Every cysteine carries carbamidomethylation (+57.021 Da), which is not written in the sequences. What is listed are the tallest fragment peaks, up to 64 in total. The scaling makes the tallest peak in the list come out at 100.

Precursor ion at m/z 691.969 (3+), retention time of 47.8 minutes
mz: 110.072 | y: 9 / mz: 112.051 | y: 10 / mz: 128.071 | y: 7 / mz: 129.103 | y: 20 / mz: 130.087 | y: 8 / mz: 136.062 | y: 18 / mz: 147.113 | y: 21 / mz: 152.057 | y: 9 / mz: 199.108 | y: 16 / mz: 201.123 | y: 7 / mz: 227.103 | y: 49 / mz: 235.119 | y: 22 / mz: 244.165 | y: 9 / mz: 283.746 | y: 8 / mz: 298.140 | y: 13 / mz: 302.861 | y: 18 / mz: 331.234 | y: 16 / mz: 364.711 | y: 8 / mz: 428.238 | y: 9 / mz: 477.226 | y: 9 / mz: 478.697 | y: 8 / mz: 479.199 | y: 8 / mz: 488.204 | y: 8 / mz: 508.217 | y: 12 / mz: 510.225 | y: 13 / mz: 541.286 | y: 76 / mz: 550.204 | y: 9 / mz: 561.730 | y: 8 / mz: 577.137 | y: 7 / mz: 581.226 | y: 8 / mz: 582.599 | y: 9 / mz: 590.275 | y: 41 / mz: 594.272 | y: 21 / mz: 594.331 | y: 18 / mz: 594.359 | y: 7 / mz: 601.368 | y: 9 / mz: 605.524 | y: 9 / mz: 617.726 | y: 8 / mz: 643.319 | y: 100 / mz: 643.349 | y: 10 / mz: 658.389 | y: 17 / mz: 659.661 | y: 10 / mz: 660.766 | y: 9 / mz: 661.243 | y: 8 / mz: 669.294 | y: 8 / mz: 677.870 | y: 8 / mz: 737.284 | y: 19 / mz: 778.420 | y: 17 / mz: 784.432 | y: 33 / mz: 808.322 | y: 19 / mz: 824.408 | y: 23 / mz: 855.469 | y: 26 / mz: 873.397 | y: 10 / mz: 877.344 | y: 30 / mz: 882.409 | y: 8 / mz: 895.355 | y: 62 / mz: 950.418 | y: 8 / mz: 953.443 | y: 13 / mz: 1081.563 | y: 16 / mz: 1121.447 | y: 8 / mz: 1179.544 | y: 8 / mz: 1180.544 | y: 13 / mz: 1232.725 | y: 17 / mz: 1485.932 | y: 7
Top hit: HPGGGESDASPEAGS(+79.97)GGGGVALK - 0.99
Chemical formula: C81H129N26O36P | Monoisotopic mass: 2072.8800 Da | Explained intensity: 55% | Backbone bonds with an ion: 11 of 22 | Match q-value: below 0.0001 | From protein: Large neutral amino acids transporter small subunit 2 (SLC7A8, Q9UHI5) | Residues: 15-37 | Organism: Homo sapiens | Precursor neutral mass: 2072.885 Da
Explained peaks: 110.07 (imm. H); 129.10 (y1-H2O); 130.09 (y1-NH3); 147.11 (y1); 199.11 (internal-PE-CO); 227.10 (internal-PE); 235.12 (b2); 244.17 (y5^2); 298.14 (internal-PEA); 331.23 (y3); 428.24 (y11-H3PO4^2); 477.23 (y11^2); 541.29 (y13-H3PO4^2); 590.28 (y13^2); 601.37 (y7); 658.39 (y8); 737.28 (b8); 784.43 (y10-H3PO4); 808.32 (b9); 855.47 (y11-H3PO4); 877.34 (b10-H2O); 882.41 (y10); 895.36 (b10); 953.44 (y11); 1081.56 (y13-H3PO4); 1121.45 (b12); 1179.54 (y13)

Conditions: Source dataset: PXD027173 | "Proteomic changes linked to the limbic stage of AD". The analysed material came from Homo sapiens. Sample conditions: material: brain tissue, entorhinal cortex; clinical group: Alzheimer's disease (Braak stage III-IV); extract: Fe(III)-IMAC phosphopeptide enrichment. Peptides were produced with trypsin as the protease. Acquisition details: instrument Q Exactive HF, fragmentation HCD.